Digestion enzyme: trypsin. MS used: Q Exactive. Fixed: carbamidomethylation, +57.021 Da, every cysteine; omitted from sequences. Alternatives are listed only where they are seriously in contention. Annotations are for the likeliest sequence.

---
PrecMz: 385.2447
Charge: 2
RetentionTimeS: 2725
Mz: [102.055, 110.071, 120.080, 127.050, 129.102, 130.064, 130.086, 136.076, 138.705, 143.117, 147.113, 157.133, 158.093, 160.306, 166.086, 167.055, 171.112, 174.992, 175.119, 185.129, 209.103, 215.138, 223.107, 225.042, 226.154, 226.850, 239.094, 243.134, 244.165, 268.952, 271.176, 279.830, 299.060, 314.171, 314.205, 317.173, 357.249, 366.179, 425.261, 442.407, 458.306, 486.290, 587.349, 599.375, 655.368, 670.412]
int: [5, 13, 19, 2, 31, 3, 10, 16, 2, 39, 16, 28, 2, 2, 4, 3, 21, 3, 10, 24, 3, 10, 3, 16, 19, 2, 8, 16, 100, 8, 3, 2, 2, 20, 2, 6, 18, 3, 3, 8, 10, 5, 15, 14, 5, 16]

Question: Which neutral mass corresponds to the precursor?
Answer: 768.475 Da, i.e. (m/z − 1.00728) × 2.

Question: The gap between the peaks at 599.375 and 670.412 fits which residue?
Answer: Delta = 71.037; match: alanine (A) (residue mass 71.037).

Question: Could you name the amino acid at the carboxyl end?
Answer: The residue is lysine (K).

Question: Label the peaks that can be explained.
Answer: 147.11 is y1 +K, 244.17 is y2 +P, 357.25 is y3 +L, 486.29 is y4 +E, 599.38 is y5 +L, 670.41 is y6 +A, 171.11 is b2 +VA, 129.10 is y1-H2O, 130.09 is y1-NH3, 226.15 is y2-H2O, 143.12 is a2, 157.13 is internal-AL-CO, 185.13 is internal-AL, 215.14 is internal-LE-CO, 243.13 is internal-LE, 314.17 is internal-ALE, 102.06 is Imm-E

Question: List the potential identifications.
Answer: VALELPK
Estimated confidence: secure
Runners-up: none close

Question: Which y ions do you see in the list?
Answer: y1, y2, y3, y4, y5 and y6.

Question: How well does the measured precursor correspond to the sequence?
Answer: Calculation gives m/z 385.2445, hence an error of +0.4 ppm.

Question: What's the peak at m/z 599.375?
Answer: Identity of m/z 599.375: y5 - the last 5 residues (LELPK), charge 1+.